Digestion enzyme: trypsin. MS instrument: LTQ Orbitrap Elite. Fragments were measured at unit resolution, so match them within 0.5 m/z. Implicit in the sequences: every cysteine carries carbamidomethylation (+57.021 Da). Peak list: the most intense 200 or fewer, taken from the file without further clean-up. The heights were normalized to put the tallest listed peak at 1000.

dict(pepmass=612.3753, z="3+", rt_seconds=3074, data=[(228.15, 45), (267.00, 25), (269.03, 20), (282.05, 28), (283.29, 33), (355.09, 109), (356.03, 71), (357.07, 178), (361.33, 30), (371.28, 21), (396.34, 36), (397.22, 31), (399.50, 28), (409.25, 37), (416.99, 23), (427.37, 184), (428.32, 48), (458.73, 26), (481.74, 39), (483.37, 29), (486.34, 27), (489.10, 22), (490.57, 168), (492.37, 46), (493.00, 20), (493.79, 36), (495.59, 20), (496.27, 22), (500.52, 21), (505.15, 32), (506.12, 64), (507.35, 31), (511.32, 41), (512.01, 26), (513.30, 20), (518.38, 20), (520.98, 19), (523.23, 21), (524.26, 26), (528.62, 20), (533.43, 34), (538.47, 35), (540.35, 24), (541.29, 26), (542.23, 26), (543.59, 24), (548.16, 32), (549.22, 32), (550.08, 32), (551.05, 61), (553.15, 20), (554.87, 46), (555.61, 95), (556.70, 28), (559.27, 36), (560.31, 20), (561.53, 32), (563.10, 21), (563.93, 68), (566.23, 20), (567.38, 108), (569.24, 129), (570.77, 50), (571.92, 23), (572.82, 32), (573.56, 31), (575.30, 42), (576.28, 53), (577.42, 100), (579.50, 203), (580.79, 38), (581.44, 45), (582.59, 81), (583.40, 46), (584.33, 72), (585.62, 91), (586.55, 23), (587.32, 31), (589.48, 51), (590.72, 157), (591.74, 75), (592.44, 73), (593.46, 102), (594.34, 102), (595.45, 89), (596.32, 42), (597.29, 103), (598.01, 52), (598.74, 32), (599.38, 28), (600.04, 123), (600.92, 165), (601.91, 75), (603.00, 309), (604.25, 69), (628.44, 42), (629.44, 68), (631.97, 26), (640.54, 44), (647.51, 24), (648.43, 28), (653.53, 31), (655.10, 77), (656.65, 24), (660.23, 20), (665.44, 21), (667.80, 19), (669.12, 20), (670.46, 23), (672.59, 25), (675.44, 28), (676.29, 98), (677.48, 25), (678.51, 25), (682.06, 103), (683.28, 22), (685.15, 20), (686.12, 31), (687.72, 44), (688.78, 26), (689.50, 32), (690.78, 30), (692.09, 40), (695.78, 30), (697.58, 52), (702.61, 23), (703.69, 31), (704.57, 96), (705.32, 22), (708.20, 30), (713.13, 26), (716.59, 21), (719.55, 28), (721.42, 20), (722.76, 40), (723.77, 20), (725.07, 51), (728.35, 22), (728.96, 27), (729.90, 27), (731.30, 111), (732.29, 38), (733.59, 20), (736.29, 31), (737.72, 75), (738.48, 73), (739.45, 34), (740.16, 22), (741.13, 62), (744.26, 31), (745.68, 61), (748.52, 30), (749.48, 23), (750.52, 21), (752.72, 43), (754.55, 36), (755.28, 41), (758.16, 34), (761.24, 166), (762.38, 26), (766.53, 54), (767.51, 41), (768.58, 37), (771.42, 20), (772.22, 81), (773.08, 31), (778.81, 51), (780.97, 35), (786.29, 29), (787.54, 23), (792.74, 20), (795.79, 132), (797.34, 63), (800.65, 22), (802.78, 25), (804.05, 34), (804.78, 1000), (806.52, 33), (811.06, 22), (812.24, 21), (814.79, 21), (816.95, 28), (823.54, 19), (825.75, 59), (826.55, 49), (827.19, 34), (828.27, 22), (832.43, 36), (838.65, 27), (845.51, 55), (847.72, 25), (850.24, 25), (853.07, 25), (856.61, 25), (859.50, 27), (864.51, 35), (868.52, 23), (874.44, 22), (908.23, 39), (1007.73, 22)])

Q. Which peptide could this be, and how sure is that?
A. VKSLVTLDGGKLIHVQK 99%

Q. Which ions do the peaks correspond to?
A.
y15++	804.78
y16+++	579.50
y9++	490.57
y14++	761.24
b14++	731.30
b12-H2O++	597.29
y13++	704.57
b15-H2O++	772.22
b2	228.15
b6	628.44
y4	511.32

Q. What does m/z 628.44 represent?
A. Assignment for m/z 628.44: b6, i.e. the first 6 residues (VKSLVT), charge 1+.